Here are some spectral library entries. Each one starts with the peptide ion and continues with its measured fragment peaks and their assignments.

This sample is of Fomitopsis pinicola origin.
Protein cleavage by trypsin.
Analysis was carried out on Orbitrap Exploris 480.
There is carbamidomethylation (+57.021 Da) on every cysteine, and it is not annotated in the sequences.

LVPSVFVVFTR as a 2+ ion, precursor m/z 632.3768
{120.081, 22} [F immonium]
{136.077, 19}
{143.118, 56}
{167.082, 24}
{171.113, 30}
{185.092, 30}
{185.165, 47} [a2]
{191.086, 21}
{219.080, 28}
{226.536, 100}
{226.568, 74}
{266.151, 23}
{332.161, 24}
{394.553, 16}
{516.732, 16}
{621.369, 22} [y5]
{768.439, 47} [y6]
{779.398, 33}
{867.518, 19} [y7]
{949.527, 23}
{954.539, 31} [y8]
{1051.589, 53} [y9]
{1278.683, 26}
{1280.680, 22}
Probability correct: 0.99